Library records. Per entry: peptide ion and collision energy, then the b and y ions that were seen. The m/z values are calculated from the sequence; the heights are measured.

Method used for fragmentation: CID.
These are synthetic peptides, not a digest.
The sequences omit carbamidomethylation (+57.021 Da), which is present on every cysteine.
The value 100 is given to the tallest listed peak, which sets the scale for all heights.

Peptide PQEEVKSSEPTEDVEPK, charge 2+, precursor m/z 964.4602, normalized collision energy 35
- (355.161 26) (b3)
- (373.208 3) (y3)
- (443.219 4) (b8(2+))
- (472.277 22) (y4)
- (484.204 24) (b4)
- (522.248 1) (y9(2+))
- (556.267 4) (b10(2+))
- (583.272 36) (b5)
- (587.304 12) (y5)
- (606.791 1) (b11(2+))
- (609.280 1) (y11(2+))
- (671.312 11) (b12(2+))
- (673.328 4) (y12(2+))
- (711.367 21) (b6)
- (716.346 3) (y6)
- (722.862 3) (y13(2+))
- (728.826 10) (b13(2+))
- (778.360 6) (b14(2+))
- (787.383 3) (y14(2+))
- (798.399 10) (b7)
- (817.394 3) (y7)
- (842.881 27) (b15(2+))
- (851.905 20) (y15(2+))
- (885.431 13) (b8)
- (891.407 5) (b16(2+))
- (914.447 78) (y8)
- (1014.474 51) (b9)
- (1043.489 18) (y9)
- (1111.527 1) (b10)
- (1130.521 36) (y10)
- (1212.574 2) (b11)
- (1217.553 100) (y11)
- (1341.617 11) (b12)
- (1345.648 48) (y12)
- (1444.717 18) (y13)
- (1456.644 32) (b13)
- (1555.712 16) (b14)
- (1573.759 7) (y14)
- (1684.755 60) (b15)
- (1702.802 4) (y15)
- (1830.860 1) (y16)

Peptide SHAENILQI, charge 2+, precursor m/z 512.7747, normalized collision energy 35
- (213.093 1) (b4(2+))
- (225.098 1) (b2)
- (260.160 16) (y2)
- (270.114 1) (b5(2+))
- (296.135 1) (b3)
- (326.656 2) (b6(2+))
- (373.245 10) (y3)
- (383.198 51) (b7(2+))
- (425.178 2) (b4)
- (447.227 100) (b8(2+))
- (469.259 1) (y8(2+))
- (486.329 2) (y4)
- (539.221 2) (b5)
- (600.372 1) (y5)
- (652.305 37) (b6)
- (729.414 1) (y6)
- (765.389 46) (b7)
- (800.451 1) (y7)
- (893.448 21) (b8)

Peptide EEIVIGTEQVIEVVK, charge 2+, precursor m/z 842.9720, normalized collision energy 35
- (246.181 1) (y2)
- (259.092 3) (b2)
- (345.250 3) (y3)
- (372.177 10) (b3)
- (471.245 19) (b4)
- (472.277 4) (y8(2+))
- (474.292 16) (y4)
- (522.800 1) (y9(2+))
- (551.311 1) (y10(2+))
- (584.329 21) (b5)
- (587.376 7) (y5)
- (607.853 2) (y11(2+))
- (641.350 4) (b6)
- (657.387 2) (y12(2+))
- (686.445 4) (y6)
- (713.929 3) (y13(2+))
- (742.398 3) (b7)
- (814.503 10) (y7)
- (871.441 4) (b8)
- (943.546 11) (y8)
- (999.499 2) (b9)
- (1044.594 12) (y9)
- (1098.568 6) (b10)
- (1101.615 100) (y10)
- (1211.652 13) (b11)
- (1214.699 36) (y11)
- (1313.767 10) (y12)
- (1340.694 4) (b12)
- (1426.852 1) (y13)
- (1439.763 4) (b13)
- (1538.831 12) (b14)

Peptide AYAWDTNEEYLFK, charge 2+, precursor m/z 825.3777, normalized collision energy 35
- (235.108 4) (b2)
- (294.181 11) (y2)
- (306.145 14) (b3)
- (407.265 13) (y3)
- (471.732 1) (y7(2+))
- (492.224 14) (b4)
- (522.256 1) (y8(2+))
- (570.329 23) (y4)
- (607.251 11) (b5)
- (672.809 30) (y10(2+))
- (699.371 33) (y5)
- (708.299 32) (b6)
- (708.328 32) (y11(2+))
- (789.859 7) (y12(2+))
- (828.414 2) (y6)
- (942.457 25) (y7)
- (951.384 5) (b8)
- (1043.504 47) (y8)
- (1080.427 8) (b9)
- (1158.531 100) (y9)
- (1243.490 9) (b10)
- (1344.611 43) (y10)
- (1356.574 10) (b11)
- (1415.648 23) (y11)
- (1503.643 10) (b12)

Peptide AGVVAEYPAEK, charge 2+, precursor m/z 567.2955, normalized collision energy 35
- (228.134 21) (b3)
- (276.155 1) (y2)
- (304.158 1) (y5(2+))
- (327.203 24) (b4)
- (347.193 1) (y3)
- (368.679 1) (y6(2+))
- (398.240 23) (b5)
- (404.198 1) (y7(2+))
- (444.245 36) (y4)
- (453.732 14) (y8(2+))
- (503.266 11) (y9(2+))
- (527.282 28) (b6)
- (531.777 3) (y10(2+))
- (607.309 50) (y5)
- (690.346 24) (b7)
- (736.351 62) (y6)
- (787.398 1) (b8)
- (807.388 100) (y7)
- (858.436 2) (b9)
- (906.457 39) (y8)
- (987.478 8) (b10)
- (1005.525 1) (y9)
- (1062.547 1) (y10)

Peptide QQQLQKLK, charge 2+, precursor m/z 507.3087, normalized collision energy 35
- (147.113 4) (y1)
- (257.124 1) (b2)
- (258.679 2) (y4(2+))
- (260.197 4) (y2)
- (315.221 2) (y5(2+))
- (379.250 3) (y6(2+))
- (385.183 8) (b3)
- (388.292 4) (y3)
- (434.256 4) (b7(2+))
- (443.279 11) (y7(2+))
- (498.267 100) (b4)
- (516.350 2) (y4)
- (626.326 6) (b5)
- (629.434 1) (y5)
- (754.421 2) (b6)
- (757.493 1) (y6)
- (867.505 3) (b7)
- (885.552 5) (y7)

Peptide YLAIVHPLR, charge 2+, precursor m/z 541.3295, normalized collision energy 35
- (175.119 3) (y1)
- (261.661 5) (y4(2+))
- (277.155 31) (b2)
- (288.203 5) (y2)
- (311.195 8) (y5(2+))
- (348.192 43) (b3)
- (349.205 4) (b6(2+))
- (367.737 13) (y6(2+))
- (385.256 50) (y3)
- (403.256 100) (y7(2+))
- (454.274 1) (b8(2+))
- (459.798 15) (y8(2+))
- (461.276 23) (b4)
- (522.315 92) (y4)
- (560.344 15) (b5)
- (621.383 82) (y5)
- (697.403 33) (b6)
- (734.467 31) (y6)
- (794.456 3) (b7)
- (805.504 72) (y7)
- (907.540 4) (b8)
- (918.588 2) (y8)